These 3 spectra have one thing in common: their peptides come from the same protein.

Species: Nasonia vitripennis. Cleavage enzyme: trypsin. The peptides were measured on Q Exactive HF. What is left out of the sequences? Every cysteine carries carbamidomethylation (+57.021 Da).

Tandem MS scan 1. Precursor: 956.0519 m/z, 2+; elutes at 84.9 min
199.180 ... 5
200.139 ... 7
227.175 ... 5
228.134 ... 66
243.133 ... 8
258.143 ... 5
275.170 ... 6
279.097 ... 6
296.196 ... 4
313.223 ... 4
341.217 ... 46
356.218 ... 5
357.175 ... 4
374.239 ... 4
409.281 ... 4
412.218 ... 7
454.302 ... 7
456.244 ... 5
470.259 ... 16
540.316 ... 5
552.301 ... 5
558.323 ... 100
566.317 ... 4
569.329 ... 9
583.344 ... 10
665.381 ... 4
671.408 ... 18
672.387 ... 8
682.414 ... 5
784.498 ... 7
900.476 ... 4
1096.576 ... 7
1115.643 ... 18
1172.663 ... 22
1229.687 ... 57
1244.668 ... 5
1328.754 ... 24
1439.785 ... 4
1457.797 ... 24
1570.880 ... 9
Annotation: internal II-CO = 199.18 | a2 = 200.14 | internal II = 227.18 | b2 = 228.13 | internal IE = 243.13 | y2-NH3 = 258.14 | y2 = 275.17 | a3 = 313.22 | b3 = 341.22 | internal IIE = 356.22 | y3 = 374.24 | internal PSVQ = 412.22 | b4 = 454.30 | internal NIIE = 470.26 | y5-H2O = 540.32 | y5 = 558.32 | b5-NH3 = 566.32 | b5 = 583.34 | b6-NH3 = 665.38 | y6 = 671.41 | b6 = 682.41 | y7 = 784.50 | y10 = 1115.64 | y11 = 1172.66 | y12 = 1229.69 | y13 = 1328.75 | y14-H2O = 1439.79 | y14 = 1457.80 | y15 = 1570.88
Putative IDs:
1) LNIIEVGGPSFLLPSVQK (confidence 99%)

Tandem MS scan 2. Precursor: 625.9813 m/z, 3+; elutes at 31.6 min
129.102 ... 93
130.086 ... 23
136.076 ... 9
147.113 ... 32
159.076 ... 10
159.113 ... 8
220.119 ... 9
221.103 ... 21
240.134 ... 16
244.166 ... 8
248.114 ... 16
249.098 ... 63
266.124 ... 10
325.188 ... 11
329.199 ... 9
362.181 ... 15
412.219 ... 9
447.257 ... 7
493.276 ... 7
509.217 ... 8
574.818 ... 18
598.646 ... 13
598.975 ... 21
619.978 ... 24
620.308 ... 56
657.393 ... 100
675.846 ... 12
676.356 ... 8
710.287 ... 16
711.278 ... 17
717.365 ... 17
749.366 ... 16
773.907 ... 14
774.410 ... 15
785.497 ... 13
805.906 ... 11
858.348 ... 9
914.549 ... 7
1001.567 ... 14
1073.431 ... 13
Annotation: y1-H2O = 129.10 | y1-NH3 = 130.09 | y1 = 147.11 | b2-H2O = 248.11 | b2-NH3 = 249.10 | b2 = 266.12 | internal PLN = 325.19 | y6^2+ = 329.20 | b3-NH3 = 362.18 | internal PLNS = 412.22 | y4 = 447.26 | b4-NH3 = 509.22 | y10^2+ = 574.82 | p-H2O^3+ = 619.98 | p-NH3^3+ = 620.31 | y6 = 657.39 | y12^2+ = 675.85 | b6-H2O = 710.29 | b6-NH3 = 711.28 | y13-CH4SO^2+ = 717.37 | y13^2+ = 749.37 | y14-CH4SO^2+ = 773.91 | y14-CH4SO^2+ isotope = 774.41 | y14^2+ = 805.91 | b7-NH3 = 858.35 | y9 = 1001.57 | b9-H2O = 1073.43
Putative IDs:
1) QHIM[+15.9949]SDFSEKPLNSVK (confidence 99%)

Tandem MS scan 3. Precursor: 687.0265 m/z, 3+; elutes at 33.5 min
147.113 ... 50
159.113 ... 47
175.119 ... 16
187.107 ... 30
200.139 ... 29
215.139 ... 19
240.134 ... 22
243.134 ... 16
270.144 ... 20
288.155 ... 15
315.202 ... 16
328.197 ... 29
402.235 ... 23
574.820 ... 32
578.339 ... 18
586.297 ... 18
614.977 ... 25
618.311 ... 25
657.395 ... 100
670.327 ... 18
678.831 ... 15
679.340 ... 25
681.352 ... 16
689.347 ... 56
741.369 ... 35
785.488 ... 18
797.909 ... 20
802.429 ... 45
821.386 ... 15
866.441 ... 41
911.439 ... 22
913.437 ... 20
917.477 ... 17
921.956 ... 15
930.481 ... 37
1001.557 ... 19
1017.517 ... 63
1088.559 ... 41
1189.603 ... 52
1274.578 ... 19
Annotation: y1 = 147.11 | internal SV-CO = 159.11 | internal SV = 187.11 | b2 = 200.14 | y3-H2O = 315.20 | b3 = 328.20 | y10^2+ = 574.82 | b5 = 578.34 | y6 = 657.40 | p-NH3^3+ = 681.35 | y13^2+ = 741.37 | y7 = 785.49 | y14^2+ = 797.91 | y15^2+ = 866.44 | b8 = 911.44 | y16-NH3^2+ = 921.96 | y16^2+ = 930.48 | y9 = 1001.56 | b11 = 1274.58
Putative IDs:
1) AKQHIMSDFSEKPLNSVK (confidence 99%)

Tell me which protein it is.
Peptidase S1 domain-containing protein (A0A7M7HGU3).

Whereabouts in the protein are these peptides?
LNIIEVGGPSFLLPSVQK (486-503), AKQHIMSDFSEKPLNSVK (640-657), QHIMSDFSEKPLNSVK (642-657).

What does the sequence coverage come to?
Of the 740 residues in the protein, the peptides cover 36, or 5%.